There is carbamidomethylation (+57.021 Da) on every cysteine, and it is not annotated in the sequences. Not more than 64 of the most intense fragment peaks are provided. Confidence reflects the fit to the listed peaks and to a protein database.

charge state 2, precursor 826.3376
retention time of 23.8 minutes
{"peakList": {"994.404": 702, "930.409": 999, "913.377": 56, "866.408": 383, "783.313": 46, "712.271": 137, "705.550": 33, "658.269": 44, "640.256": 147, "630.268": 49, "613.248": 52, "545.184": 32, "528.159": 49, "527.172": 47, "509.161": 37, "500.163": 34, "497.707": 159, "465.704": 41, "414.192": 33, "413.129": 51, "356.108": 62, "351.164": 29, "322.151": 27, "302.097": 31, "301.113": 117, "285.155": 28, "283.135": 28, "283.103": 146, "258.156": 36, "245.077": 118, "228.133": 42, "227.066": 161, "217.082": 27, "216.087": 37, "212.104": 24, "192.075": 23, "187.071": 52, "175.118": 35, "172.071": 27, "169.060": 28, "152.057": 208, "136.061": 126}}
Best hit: EDEGNLPNANM[Oxidation]EM[Oxidation]R
Probability correct: 99%
Modified residues: oxidation on M11 and oxidation on M13; Molecular formula: C63H102N20O28S2; Monoisotopic mass: 1650.6614 Da; Error: -0.4 ppm; Explained intensity: 76%; Bond coverage: 7 of 13; Organism: Phaeocystis antarctica; Precursor neutral mass: 1650.661 Da
Annotated peaks: y8-CH4SO (930.409); y8 (994.404); b2-H2O (227.066); y8²⁺ (497.707); b6-H2O (640.256); internal EGN-H2O (283.103); y5 (712.271); b2 (245.077); internal EGN (301.113); b3-H2O (356.108); internal EG (187.071); b4-H2O (413.129); a6 (630.268); b5-NH3 (528.159); b5-H2O (527.172); y6 (783.313); b6 (658.269); internal NL (228.133); y8-CH4SO²⁺ (465.704); y2-CH4SO (258.156); y1 (175.118); b5 (545.184); internal DEG (302.097); internal GNL (285.155); internal EG-H2O (169.060); a2 (217.082); y2 (322.151); internal GN (172.071); internal PN (212.104)

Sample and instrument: The biological source of the sample is Phaeocystis antarctica. The enzyme used for digestion was trypsin. The measurements were made on Q Exactive.